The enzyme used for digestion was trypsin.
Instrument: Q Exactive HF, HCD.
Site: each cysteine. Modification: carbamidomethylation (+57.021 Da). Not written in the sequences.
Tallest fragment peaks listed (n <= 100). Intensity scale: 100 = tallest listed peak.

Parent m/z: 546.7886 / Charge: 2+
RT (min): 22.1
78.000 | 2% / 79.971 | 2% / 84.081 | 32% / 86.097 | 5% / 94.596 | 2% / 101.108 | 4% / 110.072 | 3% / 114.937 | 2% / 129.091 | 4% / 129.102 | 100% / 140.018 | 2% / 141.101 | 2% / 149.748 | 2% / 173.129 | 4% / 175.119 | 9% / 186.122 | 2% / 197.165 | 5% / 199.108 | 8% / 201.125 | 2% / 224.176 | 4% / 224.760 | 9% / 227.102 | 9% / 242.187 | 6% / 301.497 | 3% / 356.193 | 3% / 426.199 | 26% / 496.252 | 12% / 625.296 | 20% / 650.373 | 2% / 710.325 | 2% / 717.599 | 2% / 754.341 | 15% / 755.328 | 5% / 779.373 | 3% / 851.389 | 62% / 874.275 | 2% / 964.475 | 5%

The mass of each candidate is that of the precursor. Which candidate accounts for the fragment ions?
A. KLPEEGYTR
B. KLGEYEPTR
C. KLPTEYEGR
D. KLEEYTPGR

A, sequence KLPEEGYTR. b and y ions that find a matching peak: 8 for A, 5 for B, 6 for C and 5 for D.

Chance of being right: 0.99
Peak assignments: Imm-K-NH3 (84.081) | Imm-L/I (86.097) | a1+ (101.108) | y1+ (175.119) | internal-PE-CO (199.108) | b2-H2O+ (224.176) | internal-PE (227.102) | b2+ (242.187) | y7++ (426.199) | y4+ (496.252) | y5+ (625.296) | y6+ (754.341) | y7+ (851.389) | y8+ (964.475)